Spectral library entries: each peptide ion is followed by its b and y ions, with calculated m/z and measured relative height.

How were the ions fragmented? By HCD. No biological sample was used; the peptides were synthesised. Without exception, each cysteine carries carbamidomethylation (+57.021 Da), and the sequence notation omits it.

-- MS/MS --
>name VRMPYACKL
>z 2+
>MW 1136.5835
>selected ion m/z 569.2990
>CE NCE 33
#Mass,Int.,Ion
132.102,4,y_1
256.177,12,b_2
260.197,31,y_2
359.689,8,b_6++
387.217,15,b_3
420.228,11,y_3
439.704,2,b_7++
484.270,2,b_4
491.265,4,y_4
503.752,3,b_8++
647.333,37,b_5
718.370,100,b_6
751.381,7,y_6
878.401,84,b_7
882.421,4,y_7
1006.496,10,b_8
1038.522,1,y_8

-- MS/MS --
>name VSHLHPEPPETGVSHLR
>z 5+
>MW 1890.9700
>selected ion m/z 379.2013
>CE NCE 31
#Mass,Int.,Ion
175.119,27,y_1
187.108,6,b_2
213.135,17,y_3++
256.651,30,y_4++
257.149,7,y_7+++
267.473,2,b_7+++
287.658,2,b_5++
288.203,27,y_2
306.185,10,y_5++
334.696,24,y_6++
336.185,2,b_6++
385.219,21,y_7++
400.706,42,b_7++
425.262,30,y_3
437.251,14,b_4
449.233,58,b_8++
449.741,23,y_8++
498.267,2,y_9++
512.294,100,y_4
573.293,2,b_16+++
574.310,39,b_5
611.362,14,y_5
668.384,18,y_6
800.405,11,b_7

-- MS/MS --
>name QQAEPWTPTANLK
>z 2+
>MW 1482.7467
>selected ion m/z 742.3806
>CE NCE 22
#Mass,Int.,Ion
147.113,1,y_1
257.124,12,b_2
260.197,1,y_2
328.162,4,b_3
374.240,2,y_3
445.277,1,y_4
457.204,22,b_4
514.282,47,y_9++
578.803,4,y_10++
614.322,1,y_11++
643.377,32,y_6
740.336,1,b_6
744.425,17,y_7
841.384,3,b_7
930.504,3,y_8
1027.557,100,y_9
1156.600,9,y_10
1227.637,17,y_11

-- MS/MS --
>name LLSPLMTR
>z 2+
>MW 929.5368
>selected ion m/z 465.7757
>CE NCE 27
#Mass,Int.,Ion
175.119,2,y_1
227.175,35,b_2
260.649,1,y_4++
276.167,2,y_2
309.176,27,y_5++
314.207,10,b_3
352.692,22,y_6++
407.207,8,y_3
411.260,1,b_4
520.291,9,y_4
617.344,45,y_5
704.376,100,y_6
817.460,9,y_7

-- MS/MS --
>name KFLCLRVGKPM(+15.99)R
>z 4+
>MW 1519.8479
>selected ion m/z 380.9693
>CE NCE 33
#Mass,Int.,Ion
175.119,46,y_1
210.107,18,y_3++
274.155,2,y_4++
276.171,3,b_2
302.665,2,y_5++
322.154,4,y_2
352.200,3,y_6++
378.207,7,y_9+++
389.255,2,b_3
409.739,2,b_6++
415.902,18,y_10+++
419.207,25,y_3
464.925,13,y_11+++
486.792,27,y_8++
487.784,6,b_8++
547.302,1,y_4
549.285,3,b_4
551.831,1,b_9++
566.808,100,y_9++
604.324,3,y_5
623.350,47,y_10++
974.560,4,b_8

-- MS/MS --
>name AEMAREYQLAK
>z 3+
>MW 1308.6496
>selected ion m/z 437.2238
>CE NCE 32
#Mass,Int.,Ion
147.113,46,y_1
201.087,38,b_2
218.150,41,y_2
331.234,12,y_3
403.165,1,b_4
454.253,3,y_7++
459.293,3,y_4
489.772,19,y_8++
555.292,100,y_9++
559.266,1,b_5
619.814,28,y_10++
622.356,4,y_5
851.372,1,b_7
907.500,1,y_7
978.537,2,y_8
979.430,1,b_8
1092.514,7,b_9

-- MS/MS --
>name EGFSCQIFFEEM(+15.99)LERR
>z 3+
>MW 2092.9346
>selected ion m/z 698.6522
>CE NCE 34
#Mass,Int.,Ion
166.114,6,y_2++
175.119,39,y_1
187.071,23,b_2
331.220,28,y_2
334.140,4,b_3
360.695,6,y_5++
421.172,3,b_4
425.216,4,y_6++
489.737,5,y_7++
563.271,18,y_8++
636.806,56,y_9++
693.348,47,y_10++
757.377,49,y_11++
837.392,53,y_12++
849.425,100,y_6
880.908,61,y_13++
954.443,7,y_14++
982.953,4,y_15++

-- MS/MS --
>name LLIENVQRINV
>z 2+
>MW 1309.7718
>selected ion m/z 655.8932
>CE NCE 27
#Mass,Int.,Ion
118.086,21,y_1
227.175,100,b_2
232.129,27,y_2
340.259,16,b_3
469.302,11,b_4
483.790,20,b_8++
501.314,18,y_4
629.373,50,y_5
728.441,21,y_6
842.484,68,y_7
966.573,29,b_8
971.527,94,y_8
1079.657,27,b_9
1084.611,94,y_9
1197.695,13,y_10

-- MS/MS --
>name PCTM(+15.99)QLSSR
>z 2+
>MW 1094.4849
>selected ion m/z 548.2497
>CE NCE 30
#Mass,Int.,Ion
175.119,15,y_1
258.091,91,b_2
262.151,9,y_2
349.183,39,y_3
359.138,20,b_3
462.267,25,y_4
499.723,40,y_8++
506.174,7,b_4
590.326,25,y_5
634.232,8,b_5
737.361,30,y_6
747.316,8,b_6
838.409,100,y_7
998.439,64,y_8

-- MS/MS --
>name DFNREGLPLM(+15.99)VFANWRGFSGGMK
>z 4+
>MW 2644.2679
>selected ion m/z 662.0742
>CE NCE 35
#Mass,Int.,Ion
147.113,23,y_1
263.103,4,b_2
278.153,5,y_2
335.175,4,y_3
360.159,3,b_6++
392.196,5,y_4
416.701,5,b_7++
465.227,21,b_8++
479.228,6,y_5
513.253,3,y_9++
521.769,3,b_9++
533.247,4,b_4
570.274,8,y_10++
572.950,2,y_15+++
595.287,4,b_10++
605.301,30,y_16+++
605.793,23,y_11++
626.297,2,y_6
679.327,55,y_12++
683.318,5,y_7
718.356,3,b_12++
719.311,30,b_6
728.861,56,y_13++
795.065,2,y_21+++
802.379,45,y_14++
832.395,100,b_7
839.419,2,y_8
858.921,12,y_15++
907.447,9,y_16++
1025.499,4,y_9
1042.532,11,b_9
1139.542,3,y_10
1189.567,2,b_10
1210.579,6,y_11
1357.647,3,y_12

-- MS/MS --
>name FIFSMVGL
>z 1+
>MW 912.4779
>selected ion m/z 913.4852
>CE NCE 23
#Mass,Int.,Ion
261.160,12,b_2
288.192,8,y_3
408.228,12,b_3
419.232,6,y_4
495.260,31,b_4
506.264,14,y_5
626.301,52,b_5
653.333,18,y_6
725.369,100,b_6

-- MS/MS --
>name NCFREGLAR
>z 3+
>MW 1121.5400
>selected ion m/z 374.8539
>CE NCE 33
#Mass,Int.,Ion
123.582,1,y_2++
175.119,72,y_1
180.124,5,y_3++
246.156,94,y_2
273.156,9,y_5++
275.081,4,b_2
351.206,59,y_6++
359.240,21,y_3
416.262,38,y_4
424.741,100,y_7++
504.756,44,y_8++
545.304,25,y_5

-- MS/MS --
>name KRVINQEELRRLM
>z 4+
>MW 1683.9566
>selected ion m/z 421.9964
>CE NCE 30
#Mass,Int.,Ion
143.105,1,b_2++
150.058,5,y_1
192.640,1,b_3++
249.182,4,b_4++
263.142,1,y_2
285.203,3,b_2
288.176,2,y_4++
306.203,10,b_5++
344.718,100,y_5++
358.862,2,y_8+++
370.232,3,b_6++
384.272,5,b_3
396.877,2,y_9+++
409.239,65,y_6++
419.243,3,y_3
434.754,5,b_7++
473.761,73,y_7++
497.356,16,b_4
499.275,10,b_8++
519.628,35,y_12+++
537.790,87,y_8++
594.811,78,y_9++
611.399,4,b_5
651.353,4,y_10++
700.888,2,y_11++
739.457,1,b_6
868.500,1,b_7